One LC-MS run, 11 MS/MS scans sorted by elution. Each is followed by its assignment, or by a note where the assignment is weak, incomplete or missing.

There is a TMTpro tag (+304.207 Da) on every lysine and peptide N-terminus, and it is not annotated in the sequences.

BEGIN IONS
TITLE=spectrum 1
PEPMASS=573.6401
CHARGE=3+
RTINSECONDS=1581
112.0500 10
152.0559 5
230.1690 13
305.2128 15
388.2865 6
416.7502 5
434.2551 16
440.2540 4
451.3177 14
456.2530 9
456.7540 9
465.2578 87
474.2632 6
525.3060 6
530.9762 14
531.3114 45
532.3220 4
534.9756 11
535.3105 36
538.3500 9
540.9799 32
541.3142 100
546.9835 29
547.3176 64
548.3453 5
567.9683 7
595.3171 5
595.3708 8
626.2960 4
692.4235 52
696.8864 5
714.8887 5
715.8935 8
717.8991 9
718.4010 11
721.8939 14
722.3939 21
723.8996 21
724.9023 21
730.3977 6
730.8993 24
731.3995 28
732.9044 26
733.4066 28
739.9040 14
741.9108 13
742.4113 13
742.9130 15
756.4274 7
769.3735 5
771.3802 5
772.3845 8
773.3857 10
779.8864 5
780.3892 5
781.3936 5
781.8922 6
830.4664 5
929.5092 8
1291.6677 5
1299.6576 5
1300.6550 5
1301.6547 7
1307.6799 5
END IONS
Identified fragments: none
Best match: unassigned
Precursor neutral mass: 1717.898 Da

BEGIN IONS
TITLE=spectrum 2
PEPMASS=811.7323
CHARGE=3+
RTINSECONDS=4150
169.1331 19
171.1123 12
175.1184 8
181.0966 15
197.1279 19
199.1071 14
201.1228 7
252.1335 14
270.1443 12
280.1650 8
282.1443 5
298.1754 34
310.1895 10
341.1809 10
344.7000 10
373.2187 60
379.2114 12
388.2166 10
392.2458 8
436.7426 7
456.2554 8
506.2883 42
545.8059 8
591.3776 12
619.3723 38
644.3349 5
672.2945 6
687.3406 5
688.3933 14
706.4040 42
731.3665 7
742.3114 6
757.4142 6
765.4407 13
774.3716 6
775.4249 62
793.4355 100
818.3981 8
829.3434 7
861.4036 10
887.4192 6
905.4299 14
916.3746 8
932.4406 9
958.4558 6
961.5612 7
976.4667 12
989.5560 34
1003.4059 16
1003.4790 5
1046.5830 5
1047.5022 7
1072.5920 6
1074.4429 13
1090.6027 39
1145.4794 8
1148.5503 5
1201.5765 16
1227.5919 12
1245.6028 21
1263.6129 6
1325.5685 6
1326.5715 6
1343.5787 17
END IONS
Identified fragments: {"175.1184": "y1 +R", "373.2187": "y3 +PT", "742.3114": "y6 +STT(ph)", "829.3434": "y7 +S", "916.3746": "y8 +S", "1003.4059": "y9 +S", "1074.4429": "y10 +A", "1145.4794": "y11 +A", "1343.5787": "y13 +PT", "672.2945": "y13++", "392.2458": "b1 +S", "506.2883": "b2 +N", "619.3723": "b3 +I", "706.4040": "b4 +S", "793.4355": "b5 +S", "989.5560": "b7 +PV", "1090.6027": "b8 +T", "456.2554": "y4-H3PO4", "644.3349": "y6-H3PO4", "731.3665": "y7-H3PO4", "818.3981": "y8-H3PO4", "905.4299": "y9-H3PO4", "976.4667": "y10-H3PO4", "1047.5022": "y11-H3PO4", "1148.5503": "y12-H3PO4", "1245.6028": "y13-H3PO4", "1325.5685": "y13-H2O", "688.3933": "b4-H2O", "775.4249": "b5-H2O", "1072.5920": "b8-H2O", "591.3776": "a3", "765.4407": "a5", "961.5612": "a7", "169.1331": "internal-PV-CO", "171.1123": "internal-TP-CO", "181.0966": "internal-TP-H2O", "197.1279": "internal-PV", "199.1071": "internal-TP", "201.1228": "internal-IS", "252.1335": "internal-PTA-H2O", "270.1443": "internal-PTA", "280.1650": "internal-PVT-H2O", "298.1754": "internal-PVT", "341.1809": "internal-PTAA", "1326.5715": "y13-H2O isotope"}
Best match: SNISSPVTPTAASSSSTT(ph)PTR (95%)
Calculated mass: 2432.1757 Da; Share of listed intensity explained: 84%; Bonds covered: 15 of 20; Precursor neutral mass: 2432.175 Da

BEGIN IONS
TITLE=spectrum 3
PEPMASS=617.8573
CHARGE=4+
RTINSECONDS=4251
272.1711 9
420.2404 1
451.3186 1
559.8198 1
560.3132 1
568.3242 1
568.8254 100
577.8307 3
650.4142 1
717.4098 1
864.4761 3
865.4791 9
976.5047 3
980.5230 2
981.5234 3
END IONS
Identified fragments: {"451.3186": "y1 +K", "650.4142": "y3 +QA"}
Best match: SKT(ph)PPPPPQTVQAK (20%) or SKTPPPPPQT(ph)VQAK (10%)
The peaks do not settle the modification site.
Precursor neutral mass: 2467.400 Da

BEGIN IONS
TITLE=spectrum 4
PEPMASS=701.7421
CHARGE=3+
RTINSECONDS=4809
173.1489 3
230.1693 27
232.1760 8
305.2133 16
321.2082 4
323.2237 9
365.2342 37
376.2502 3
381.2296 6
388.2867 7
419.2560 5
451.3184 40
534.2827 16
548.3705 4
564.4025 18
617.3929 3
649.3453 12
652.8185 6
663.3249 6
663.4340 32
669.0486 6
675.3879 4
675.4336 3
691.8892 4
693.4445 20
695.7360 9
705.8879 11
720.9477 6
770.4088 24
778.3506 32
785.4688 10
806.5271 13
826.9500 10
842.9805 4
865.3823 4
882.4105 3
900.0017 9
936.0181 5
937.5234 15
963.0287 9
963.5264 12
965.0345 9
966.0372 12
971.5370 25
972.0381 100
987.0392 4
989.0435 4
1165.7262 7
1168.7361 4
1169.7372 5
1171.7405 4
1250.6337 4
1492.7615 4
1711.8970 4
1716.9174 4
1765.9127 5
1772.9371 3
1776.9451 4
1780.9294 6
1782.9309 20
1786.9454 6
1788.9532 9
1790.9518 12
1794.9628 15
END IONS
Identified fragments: {"451.3184": "y1 +K", "564.4025": "y2 +I", "693.4445": "y3 +E", "806.5271": "y4 +I", "865.3823": "b4", "649.3453": "b5++ +K", "705.8879": "b6++ +I", "770.4088": "b7++ +E", "826.9500": "b8++ +I", "675.4336": "y3-H2O", "695.7360": "p-H2O+++", "305.2133": "whole tag"}
Best match: VLS(ph)T(ph)KIEIK (85%)
Calculated mass: 2102.1975 Da; Share of listed intensity explained: 24%; Bonds covered: 5 of 8; Precursor neutral mass: 2102.204 Da

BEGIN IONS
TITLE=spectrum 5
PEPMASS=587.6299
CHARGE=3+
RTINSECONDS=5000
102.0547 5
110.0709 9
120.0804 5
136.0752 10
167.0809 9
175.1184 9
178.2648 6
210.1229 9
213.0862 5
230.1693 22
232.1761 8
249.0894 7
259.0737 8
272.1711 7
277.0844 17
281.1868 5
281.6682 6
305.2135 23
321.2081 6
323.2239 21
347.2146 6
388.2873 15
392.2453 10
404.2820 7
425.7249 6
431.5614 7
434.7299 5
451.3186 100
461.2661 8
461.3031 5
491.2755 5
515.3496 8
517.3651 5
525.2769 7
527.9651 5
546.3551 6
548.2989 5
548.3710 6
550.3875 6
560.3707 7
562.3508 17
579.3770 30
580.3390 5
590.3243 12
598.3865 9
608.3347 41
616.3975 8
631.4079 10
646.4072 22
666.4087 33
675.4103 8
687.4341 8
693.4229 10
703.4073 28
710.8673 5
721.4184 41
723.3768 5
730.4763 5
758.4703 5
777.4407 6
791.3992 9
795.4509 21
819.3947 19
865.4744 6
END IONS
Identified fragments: {"451.3186": "y1 +K", "579.3770": "y2 +Q", "666.4087": "y3 +S", "795.4509": "y4 +E", "392.2453": "b1 +S", "819.3947": "b4 +S(ph)FI", "562.3508": "y2-NH3", "777.4407": "y4-H2O", "461.2661": "b2-H3PO4", "608.3347": "b3-H3PO4", "721.4184": "b4-H3PO4", "791.3992": "a4", "249.0894": "internal-M(ox)E-CO", "259.0737": "internal-M(ox)E-H2O", "277.0844": "internal-M(ox)E", "102.0547": "imm. E", "120.0804": "imm. F", "305.2135": "whole tag"}
Best match: SS(ph)FIM(ox)ESQK (95%)
Calculated mass: 1759.8713 Da; Share of listed intensity explained: 51%; Bonds covered: 6 of 8; Precursor neutral mass: 1759.868 Da

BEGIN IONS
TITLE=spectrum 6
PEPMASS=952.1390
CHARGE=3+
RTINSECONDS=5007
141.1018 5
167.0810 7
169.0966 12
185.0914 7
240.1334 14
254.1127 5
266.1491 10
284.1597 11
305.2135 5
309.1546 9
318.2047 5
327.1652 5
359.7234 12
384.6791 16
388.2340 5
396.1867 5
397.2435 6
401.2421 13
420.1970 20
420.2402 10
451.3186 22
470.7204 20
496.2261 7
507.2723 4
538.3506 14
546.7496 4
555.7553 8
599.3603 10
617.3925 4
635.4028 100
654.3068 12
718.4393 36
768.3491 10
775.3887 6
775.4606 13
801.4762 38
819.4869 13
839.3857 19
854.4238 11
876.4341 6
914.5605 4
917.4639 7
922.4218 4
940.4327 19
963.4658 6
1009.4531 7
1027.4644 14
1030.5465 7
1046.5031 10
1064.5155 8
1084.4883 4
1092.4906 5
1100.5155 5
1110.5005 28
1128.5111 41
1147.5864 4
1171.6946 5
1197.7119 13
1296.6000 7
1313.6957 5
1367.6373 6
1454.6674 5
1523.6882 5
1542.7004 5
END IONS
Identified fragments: {"451.3186": "y1 +K", "538.3506": "y2 +S", "635.4028": "y3 +P", "318.2047": "y3++", "917.4639": "y5 +TT(ph)", "1030.5465": "y6 +L", "1313.6957": "y9 +PSV", "420.2402": "b1 +D", "507.2723": "b2 +S", "654.3068": "b3 +M(ox)", "768.3491": "b4 +N", "839.3857": "b5 +A", "940.4327": "b6 +T", "1027.4644": "b7 +S", "1128.5111": "b8 +T", "1296.6000": "b10 +PA", "1367.6373": "b11 +A", "1454.6674": "b12 +S", "617.3925": "y3-H2O", "718.4393": "y4-H3PO4", "359.7234": "y4-H3PO4++", "819.4869": "y5-H3PO4", "775.3887": "b5-CH4SO", "876.4341": "b6-CH4SO", "922.4218": "b6-H2O", "963.4658": "b7-CH4SO", "1009.4531": "b7-H2O", "1064.5155": "b8-CH4SO", "1110.5005": "b8-H2O", "1523.6882": "b13-H2O", "1100.5155": "a8", "141.1018": "internal-PA-CO", "167.0810": "internal-SP-H2O", "169.0966": "internal-PA", "185.0914": "internal-SP", "240.1334": "internal-PAA", "266.1491": "internal-PSV-H2O", "284.1597": "internal-PSV", "327.1652": "internal-PAAS", "397.2435": "internal-PSVL", "305.2135": "whole tag"}
Best match: DSM(ox)NATSTPAASSPSVLTT(ph)PSK (98%)
Calculated mass: 2853.3964 Da; Share of listed intensity explained: 69%; Bonds covered: 17 of 21; Precursor neutral mass: 2853.395 Da

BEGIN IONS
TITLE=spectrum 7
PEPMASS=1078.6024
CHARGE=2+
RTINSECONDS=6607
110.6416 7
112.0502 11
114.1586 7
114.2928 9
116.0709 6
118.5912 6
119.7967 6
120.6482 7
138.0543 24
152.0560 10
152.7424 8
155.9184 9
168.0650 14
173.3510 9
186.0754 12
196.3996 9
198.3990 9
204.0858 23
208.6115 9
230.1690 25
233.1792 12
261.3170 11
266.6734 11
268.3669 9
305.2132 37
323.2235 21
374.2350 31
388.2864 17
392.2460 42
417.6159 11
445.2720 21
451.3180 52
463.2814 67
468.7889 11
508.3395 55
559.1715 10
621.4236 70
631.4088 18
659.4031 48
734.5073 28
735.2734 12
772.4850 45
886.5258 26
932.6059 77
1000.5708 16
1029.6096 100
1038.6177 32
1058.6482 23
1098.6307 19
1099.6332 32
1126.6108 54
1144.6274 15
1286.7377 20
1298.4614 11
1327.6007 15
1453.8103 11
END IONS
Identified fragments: {"451.3180": "y1 +K", "508.3395": "y2 +G", "621.4236": "y3 +L", "734.5073": "y4 +I", "932.6059": "y6 +PT", "392.2460": "b1 +S", "463.2814": "b2 +A", "659.4031": "b4 +PV", "772.4850": "b5 +I", "886.5258": "b6 +N", "1000.5708": "b7 +N", "1058.6482": "y8-H3PO4", "1286.7377": "y10-H3PO4", "445.2720": "b2-H2O", "1126.6108": "b9-H3PO4", "631.4088": "a4", "1029.6096": "p-H3PO4++", "305.2132": "whole tag"}
Best match: SAPVINNGS(ph)PTILGK (98%)
Calculated mass: 2155.1899 Da; Share of listed intensity explained: 61%; Bonds covered: 11 of 14; Precursor neutral mass: 2155.190 Da

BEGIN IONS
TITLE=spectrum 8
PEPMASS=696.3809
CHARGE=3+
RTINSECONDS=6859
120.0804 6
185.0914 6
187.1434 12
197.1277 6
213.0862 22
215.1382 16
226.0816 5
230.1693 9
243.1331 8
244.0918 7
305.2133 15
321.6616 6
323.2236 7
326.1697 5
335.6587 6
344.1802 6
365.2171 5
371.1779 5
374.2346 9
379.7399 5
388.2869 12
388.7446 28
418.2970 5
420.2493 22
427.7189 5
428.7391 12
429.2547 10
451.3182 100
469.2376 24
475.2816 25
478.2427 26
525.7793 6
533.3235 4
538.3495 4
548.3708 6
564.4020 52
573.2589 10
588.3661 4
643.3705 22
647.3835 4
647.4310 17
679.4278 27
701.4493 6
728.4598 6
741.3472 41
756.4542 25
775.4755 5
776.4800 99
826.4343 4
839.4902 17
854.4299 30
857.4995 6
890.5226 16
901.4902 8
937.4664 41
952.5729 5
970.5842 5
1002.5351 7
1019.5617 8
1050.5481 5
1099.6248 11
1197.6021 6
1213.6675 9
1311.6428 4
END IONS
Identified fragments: {"451.3182": "y1 +K", "564.4020": "y2 +I", "679.4278": "y3 +D", "776.4800": "y4 +P", "388.7446": "y4++", "890.5226": "y5 +N", "1019.5617": "y6 +E", "573.2589": "b2 +S(ph)T", "741.3472": "b4 +PA", "854.4299": "b5 +I", "1197.6021": "b8 +TLE", "1311.6428": "b9 +N", "379.7399": "y4-H2O++", "1002.5351": "y6-NH3", "475.2816": "b2-H3PO4", "643.3705": "b4-H3PO4", "756.4542": "b5-H3PO4", "857.4995": "b6-H3PO4", "937.4664": "b6-H2O", "970.5842": "b7-H3PO4", "1050.5481": "b7-H2O", "1099.6248": "b8-H3PO4", "1213.6675": "b9-H3PO4", "826.4343": "a5", "185.0914": "internal-PD-CO", "187.1434": "internal-IT-CO", "197.1277": "internal-IT-H2O", "213.0862": "internal-PD", "215.1382": "internal-IT", "226.0816": "internal-EN-H2O", "243.1331": "internal-LE", "244.0918": "internal-EN", "326.1697": "internal-PDI", "344.1802": "internal-TLE", "305.2133": "whole tag"}
Best match: S(ph)TPAITLENPDIK (75%) or ST(ph)PAITLENPDIK (25%)
The peaks do not settle the modification site.
Precursor neutral mass: 2086.121 Da

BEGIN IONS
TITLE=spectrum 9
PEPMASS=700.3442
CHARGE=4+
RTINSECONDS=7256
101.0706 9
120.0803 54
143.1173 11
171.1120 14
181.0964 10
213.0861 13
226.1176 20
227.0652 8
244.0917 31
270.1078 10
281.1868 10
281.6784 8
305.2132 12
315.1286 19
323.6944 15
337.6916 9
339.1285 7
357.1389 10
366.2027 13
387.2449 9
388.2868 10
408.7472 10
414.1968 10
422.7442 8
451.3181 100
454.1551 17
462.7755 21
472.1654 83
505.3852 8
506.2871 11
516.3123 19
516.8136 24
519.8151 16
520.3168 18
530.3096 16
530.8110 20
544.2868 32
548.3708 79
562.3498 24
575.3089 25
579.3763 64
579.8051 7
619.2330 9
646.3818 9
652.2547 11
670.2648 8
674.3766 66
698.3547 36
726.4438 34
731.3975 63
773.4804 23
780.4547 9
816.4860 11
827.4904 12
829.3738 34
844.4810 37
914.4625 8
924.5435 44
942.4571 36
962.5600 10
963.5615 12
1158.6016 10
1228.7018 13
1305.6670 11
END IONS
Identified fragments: {"451.3181": "y1 +K", "579.3763": "y2 +Q", "726.4438": "y3 +F", "827.4904": "y4 +T", "924.5435": "y5 +P", "462.7755": "y5++", "698.3547": "y10++", "506.2871": "b2 +SN", "829.3738": "b5 +S(ph)VG", "942.4571": "b6 +I", "562.3498": "y2-NH3", "281.6784": "y2-NH3++", "575.3089": "b3-H3PO4", "674.3766": "b4-H3PO4", "731.3975": "b5-H3PO4", "844.4810": "b6-H3PO4", "1158.6016": "b9-H3PO4", "1305.6670": "b10-H3PO4", "914.4625": "a6", "143.1173": "internal-GI-CO", "171.1120": "internal-GI", "213.0861": "internal-PD", "244.0917": "internal-QD", "270.1078": "internal-PDG", "315.1286": "internal-QDA", "357.1389": "internal-PDGS", "414.1968": "internal-GIQD", "472.1654": "internal-PDGSD", "101.0706": "imm. Q", "120.0803": "imm. F", "305.2132": "whole tag"}
Best match: SNS(ph)VGIQDAFPDGSDPTFQK (95%) or S(ph)NSVGIQDAFPDGSDPTFQK (5%)
The peaks do not settle the modification site.
Calculated mass: 2797.3457 Da; Share of listed intensity explained: 65%; Bonds covered: 9 of 19; Precursor neutral mass: 2797.348 Da

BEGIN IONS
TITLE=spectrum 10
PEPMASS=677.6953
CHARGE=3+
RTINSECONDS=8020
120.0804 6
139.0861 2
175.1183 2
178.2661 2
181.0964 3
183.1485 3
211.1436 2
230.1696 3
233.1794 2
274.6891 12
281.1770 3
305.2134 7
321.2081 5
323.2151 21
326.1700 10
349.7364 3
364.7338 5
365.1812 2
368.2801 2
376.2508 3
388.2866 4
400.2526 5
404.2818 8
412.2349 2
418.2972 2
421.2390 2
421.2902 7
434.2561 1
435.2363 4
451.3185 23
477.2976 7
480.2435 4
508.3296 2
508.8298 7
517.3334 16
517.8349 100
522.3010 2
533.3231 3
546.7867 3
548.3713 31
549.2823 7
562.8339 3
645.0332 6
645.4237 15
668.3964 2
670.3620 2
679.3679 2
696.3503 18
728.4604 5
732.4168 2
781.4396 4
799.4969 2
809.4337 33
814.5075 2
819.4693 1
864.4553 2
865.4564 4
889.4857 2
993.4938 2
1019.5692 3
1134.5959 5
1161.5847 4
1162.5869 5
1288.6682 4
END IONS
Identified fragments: {"451.3185": "y1 +K", "548.3713": "y2 +P", "274.6891": "y2++", "645.4237": "y3 +P", "323.2151": "y3++", "434.2561": "b1 +E", "549.2823": "b2 +D", "696.3503": "b3 +F", "809.4337": "b4 +L", "1019.5692": "b6 +PL", "1134.5959": "b7 +D", "728.4604": "y4-H3PO4", "364.7338": "y4-H3PO4++", "799.4969": "y5-H3PO4", "400.2526": "y5-H3PO4++", "562.8339": "y8-H3PO4++", "1288.6682": "b9-H3PO4", "781.4396": "a4", "645.0332": "p-H3PO4+++", "183.1485": "internal-LP-CO", "211.1436": "internal-LP", "326.1700": "internal-PLD", "120.0804": "imm. F", "305.2134": "whole tag"}
Best match: EDFLPLDAT(ph)PPK (99%)
Calculated mass: 2030.0623 Da; Share of listed intensity explained: 50%; Bonds covered: 9 of 11; Precursor neutral mass: 2030.064 Da; Specificity: one end was not made by the enzyme

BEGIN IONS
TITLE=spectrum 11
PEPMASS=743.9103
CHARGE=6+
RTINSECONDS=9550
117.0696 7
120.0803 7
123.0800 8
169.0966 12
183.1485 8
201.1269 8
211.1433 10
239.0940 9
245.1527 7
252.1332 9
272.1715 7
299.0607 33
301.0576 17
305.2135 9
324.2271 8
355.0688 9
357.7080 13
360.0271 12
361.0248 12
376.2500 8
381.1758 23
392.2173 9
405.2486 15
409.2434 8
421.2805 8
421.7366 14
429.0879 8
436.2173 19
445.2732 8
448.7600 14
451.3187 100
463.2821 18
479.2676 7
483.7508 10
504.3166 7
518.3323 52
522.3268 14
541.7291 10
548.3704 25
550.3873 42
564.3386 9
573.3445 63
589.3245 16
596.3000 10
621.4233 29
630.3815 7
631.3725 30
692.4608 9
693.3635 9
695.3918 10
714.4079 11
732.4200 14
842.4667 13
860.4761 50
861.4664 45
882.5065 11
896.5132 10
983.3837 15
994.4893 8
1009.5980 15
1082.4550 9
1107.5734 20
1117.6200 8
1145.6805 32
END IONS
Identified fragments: {"451.3187": "y1 +K", "550.3873": "y2 +V", "621.4233": "y3 +A", "692.4608": "y4 +A", "1145.6805": "y9", "573.3445": "y9++", "376.2500": "b1 +A", "463.2821": "b2 +S", "631.3725": "b4 +PA", "732.4200": "b5 +T", "860.4761": "b6 +Q", "564.3386": "y9-H2O++", "445.2732": "b2-H2O", "714.4079": "b5-H2O", "842.4667": "b6-H2O", "169.0966": "internal-PA", "183.1485": "internal-PL-CO", "211.1433": "internal-PL", "252.1332": "internal-PGP", "324.2271": "internal-PLL", "405.2486": "internal-PPPL", "409.2434": "internal-PTPL", "421.2805": "internal-PPLL", "518.3323": "internal-PPPLL", "522.3268": "internal-PTPLL", "305.2135": "whole tag"}
Best match: ASPATQPPPLLPPST(ph)PGPDATVVGSAPTPLLPPSATAAVK as its M+1 isotope (30%) or ASPATQPPPLLPPSTPGPDATVVGSAPT(ph)PLLPPSATAAVK as its M+1 isotope (25%) or ASPATQPPPLLPPS(ph)TPGPDATVVGSAPTPLLPPSATAAVK as its M+1 isotope (15%) or ASPATQPPPLLPPSTPGPDATVVGS(ph)APTPLLPPSATAAVK as its M+1 isotope (10%)
The peaks do not settle the modification site.
Precursor neutral mass: 4457.418 Da (M+1 peak)

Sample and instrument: Phosphoproteomics runs (pSer/pThr/pTyr) of TMT-labelled multiplexed samples, acquired in several TMT batches, each fractionated before LC-MS. Recorded for this sample: fraction: 1. Proteolysis: trypsin. Fragmented using HCD.